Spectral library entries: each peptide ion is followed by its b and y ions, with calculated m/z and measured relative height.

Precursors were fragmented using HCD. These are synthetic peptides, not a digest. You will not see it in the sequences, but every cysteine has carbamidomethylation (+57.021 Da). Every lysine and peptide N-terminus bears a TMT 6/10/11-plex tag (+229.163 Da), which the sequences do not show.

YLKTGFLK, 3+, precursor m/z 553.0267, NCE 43
<peaks>
#1 [376.276, 77] [y1]
#2 [393.234, 100] [b1]
#3 [432.291, 8] [b3++]
#4 [482.815, 5] [b4++]
#5 [489.360, 35] [y2]
#6 [506.318, 48] [b2]
#7 [511.326, 17] [b5++]
#8 [576.381, 10] [y6++]
#9 [584.860, 16] [b6++]
#10 [632.923, 12] [y7++]
#11 [636.428, 17] [y3]
#12 [641.402, 4] [b7++]
#13 [693.450, 41] [y4]
#14 [794.497, 49] [y5]
#15 [1021.645, 5] [b5]
</peaks>

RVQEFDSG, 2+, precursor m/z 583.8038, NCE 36
<peaks>
#1 [163.071, 9] [y2]
#2 [278.098, 1] [y3]
#3 [371.724, 18] [b4++]
#4 [386.271, 3] [b1]
#5 [445.258, 8] [b5++]
#6 [485.340, 3] [b2]
#7 [502.772, 100] [b6++]
#8 [546.288, 8] [b7++]
#9 [613.398, 2] [b3]
#10 [742.441, 9] [b4]
#11 [889.509, 3] [b5]
#12 [1004.536, 9] [b6]
</peaks>

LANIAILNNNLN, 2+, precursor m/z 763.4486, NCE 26
<peaks>
#1 [133.061, 3] [y1]
#2 [246.145, 7] [y2]
#3 [360.188, 4] [y3]
#4 [414.291, 2] [b2]
#5 [474.231, 3] [y4]
#6 [528.334, 5] [b3]
#7 [588.274, 5] [y5]
#8 [701.358, 10] [y6]
#9 [712.456, 45] [b5]
#10 [814.442, 3] [y7]
#11 [825.540, 100] [b6]
#12 [938.624, 52] [b7]
#13 [1052.667, 25] [b8]
#14 [1166.709, 12] [b9]
#15 [1280.752, 11] [b10]
</peaks>

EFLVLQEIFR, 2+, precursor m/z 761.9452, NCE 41
<peaks>
#1 [175.119, 57] [y1]
#2 [322.187, 12] [y2]
#3 [359.213, 55] [b1]
#4 [435.271, 27] [y3]
#5 [506.281, 50] [b2]
#6 [564.314, 9] [y4]
#7 [619.365, 77] [b3]
#8 [692.373, 9] [y5]
#9 [718.434, 100] [b4]
#10 [805.457, 19] [y6]
#11 [831.518, 42] [b5]
#12 [904.525, 17] [y7]
#13 [959.576, 19] [b6]
#14 [1017.609, 16] [y8]
#15 [1088.619, 18] [b7]
#16 [1164.678, 28] [y9]
#17 [1201.703, 2] [b8]
</peaks>

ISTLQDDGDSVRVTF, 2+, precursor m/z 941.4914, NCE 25
<peaks>
#1 [343.254, 38] [b1]
#2 [430.286, 9] [b2]
#3 [531.334, 10] [b3]
#4 [644.418, 17] [b4]
#5 [708.404, 87] [y6]
#6 [758.894, 31] [b12++]
#7 [772.477, 13] [b5]
#8 [808.428, 21] [b13++]
#9 [858.952, 47] [b14++]
#10 [880.452, 100] [y8]
#11 [887.504, 64] [b6]
#12 [995.479, 60] [y9]
#13 [1002.531, 79] [b7]
#14 [1110.506, 12] [y10]
#15 [1174.579, 54] [b9]
#16 [1238.565, 12] [y11]
#17 [1351.649, 10] [y12]
#18 [1360.679, 10] [b11]
#19 [1452.697, 7] [y13]
#20 [1539.729, 17] [y14]
</peaks>

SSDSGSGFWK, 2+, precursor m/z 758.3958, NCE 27
<peaks>
#1 [317.202, 12] [b1]
#2 [376.276, 40] [y1]
#3 [404.234, 6] [b2]
#4 [519.261, 100] [b3]
#5 [562.355, 16] [y2]
#6 [606.293, 10] [b4]
#7 [663.315, 6] [b5]
#8 [709.423, 6] [y3]
#9 [766.445, 16] [y4]
#10 [807.368, 7] [b7]
#11 [853.477, 6] [y5]
#12 [910.498, 8] [y6]
#13 [954.437, 17] [b8]
#14 [997.530, 67] [y7]
#15 [1140.516, 13] [b9]
#16 [1199.589, 14] [y9]
</peaks>

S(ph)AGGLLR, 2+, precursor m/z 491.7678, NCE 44
<peaks>
#1 [175.119, 100] [y1]
#2 [288.203, 7] [y2]
#3 [397.169, 7] [b1]
#4 [401.287, 2] [y3]
#5 [458.309, 5] [y4]
#6 [468.206, 1] [b2]
#7 [515.330, 14] [y5]
#8 [525.227, 3] [b3]
#9 [582.249, 15] [b4]
#10 [586.367, 12] [y6]
#11 [695.333, 7] [b5]
</peaks>

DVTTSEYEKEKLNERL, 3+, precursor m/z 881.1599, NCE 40
<peaks>
#1 [288.203, 25] [y2]
#2 [345.197, 100] [b1]
#3 [417.246, 8] [y3]
#4 [444.266, 27] [b2]
#5 [531.289, 13] [y4]
#6 [545.313, 18] [b3]
#7 [644.373, 9] [y5]
#8 [646.361, 13] [b4]
#9 [733.393, 9] [b5]
#10 [744.469, 7] [y8++]
#11 [820.925, 6] [b10++]
#12 [862.436, 13] [b6]
#13 [890.522, 7] [y10++]
#14 [1001.630, 9] [y6]
#15 [1154.542, 7] [b8]
#16 [1177.638, 7] [b14++]
</peaks>

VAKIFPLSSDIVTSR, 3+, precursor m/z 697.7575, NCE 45
<peaks>
#1 [175.119, 56] [y1]
#2 [262.151, 17] [y2]
#3 [329.239, 55] [b1]
#4 [363.199, 16] [y3]
#5 [379.270, 100] [b3++]
#6 [400.276, 42] [b2]
#7 [435.812, 61] [b4++]
#8 [462.267, 14] [y4]
#9 [509.347, 82] [b5++]
#10 [557.873, 7] [b6++]
#11 [575.351, 96] [y5]
#12 [614.415, 17] [b7++]
#13 [657.931, 6] [b8++]
#14 [690.378, 9] [y6]
#15 [757.534, 22] [b3]
#16 [758.961, 49] [b10++]
#17 [777.410, 10] [y7]
#18 [864.442, 28] [y8]
#19 [870.618, 12] [b4]
#20 [882.017, 3] [y14++]
#21 [977.526, 15] [y9]
#22 [1017.686, 8] [b5]
#23 [1074.579, 57] [y10]
#24 [1221.647, 21] [y11]
#25 [1334.731, 11] [y12]
#26 [1516.914, 3] [b10]
</peaks>

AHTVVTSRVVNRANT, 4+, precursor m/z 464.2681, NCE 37
<peaks>
#1 [120.066, 2] [y1]
#2 [219.637, 32] [b2++]
#3 [234.108, 1] [y2]
#4 [270.161, 23] [b3++]
#5 [301.207, 28] [b1]
#6 [319.695, 3] [b4++]
#7 [369.229, 1] [b5++]
#8 [438.266, 48] [b2]
#9 [461.247, 1] [y4]
#10 [508.783, 16] [y9++]
#11 [539.314, 12] [b3]
#12 [559.307, 46] [y10++]
#13 [575.290, 4] [y5]
#14 [608.841, 100] [y11++]
#15 [638.382, 2] [b4]
#16 [658.376, 31] [y12++]
#17 [674.358, 5] [y6]
#18 [697.409, 1] [b11++]
#19 [708.900, 10] [y13++]
#20 [773.426, 5] [y7]
</peaks>

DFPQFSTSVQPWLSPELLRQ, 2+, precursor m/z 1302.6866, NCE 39
<peaks>
#1 [303.178, 5] [y2]
#2 [345.197, 100] [b1]
#3 [416.262, 6] [y3]
#4 [492.266, 46] [b2]
#5 [529.346, 13] [y4]
#6 [589.318, 9] [b3]
#7 [717.377, 24] [b4]
#8 [755.441, 18] [y6]
#9 [842.473, 18] [y7]
#10 [864.445, 11] [b5]
#11 [951.477, 7] [b6]
#12 [955.557, 6] [y8]
#13 [1052.525, 5] [b7]
#14 [1139.557, 10] [b8]
#15 [1141.636, 5] [y9]
#16 [1238.689, 40] [y10]
#17 [1366.684, 15] [b10]
#18 [1465.816, 5] [y12]
#19 [1552.848, 4] [y13]
#20 [1653.896, 4] [y14]
#21 [1740.928, 6] [y15]
</peaks>